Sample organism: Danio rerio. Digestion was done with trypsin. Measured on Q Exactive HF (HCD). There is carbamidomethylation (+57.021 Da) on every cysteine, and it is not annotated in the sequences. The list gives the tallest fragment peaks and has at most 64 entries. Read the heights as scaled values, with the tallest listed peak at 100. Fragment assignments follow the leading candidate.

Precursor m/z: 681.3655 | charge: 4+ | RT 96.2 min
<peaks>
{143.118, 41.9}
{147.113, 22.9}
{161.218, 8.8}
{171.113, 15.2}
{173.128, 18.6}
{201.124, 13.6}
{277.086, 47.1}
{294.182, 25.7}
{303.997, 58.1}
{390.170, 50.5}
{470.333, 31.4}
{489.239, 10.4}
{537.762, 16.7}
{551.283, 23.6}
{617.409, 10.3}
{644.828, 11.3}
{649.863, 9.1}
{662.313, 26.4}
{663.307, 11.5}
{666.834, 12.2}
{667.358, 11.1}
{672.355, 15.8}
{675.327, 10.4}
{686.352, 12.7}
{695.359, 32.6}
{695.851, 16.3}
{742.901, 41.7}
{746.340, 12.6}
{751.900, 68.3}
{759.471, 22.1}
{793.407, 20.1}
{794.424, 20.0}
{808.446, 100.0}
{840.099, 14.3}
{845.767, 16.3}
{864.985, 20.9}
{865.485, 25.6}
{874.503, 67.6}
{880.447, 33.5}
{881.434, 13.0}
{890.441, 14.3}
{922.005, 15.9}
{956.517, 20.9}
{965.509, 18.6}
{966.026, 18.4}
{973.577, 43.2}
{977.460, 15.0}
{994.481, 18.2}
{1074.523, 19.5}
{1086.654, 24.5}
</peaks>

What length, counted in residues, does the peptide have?
23 amino acid residues.

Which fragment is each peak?
a2 at 143.118, y1 at 147.113, b2 at 171.113, int. SL-CO at 173.128, int. SL at 201.124, y2 at 294.182, y8-NH3^2+ at 489.239, y4 at 551.283, b11^2+ at 644.828, y5-H2O at 662.313, b12-H2O^2+ at 686.352, b12^2+ at 695.359, b13-H2O^2+ at 742.901, b13^2+ at 751.900, y6 at 793.407, b14^2+ at 808.446, b15^2+ at 864.985, b15^2+ isotope at 865.485, y7 at 880.447, b16^2+ at 922.005, b17-H2O^2+ at 956.517, y8-NH3 at 977.460, y8 at 994.481

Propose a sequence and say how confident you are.
* AVQLLDREPEHTLLINSLEQEFK	0.99

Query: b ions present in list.
b2, b11, b12, b13, b14, b15 and b16.

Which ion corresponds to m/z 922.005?
The ion b16^2+ gives the peak at m/z 922.005; it corresponds to the first 16 residues (AVQLLDREPEHTLLIN), charge 2+.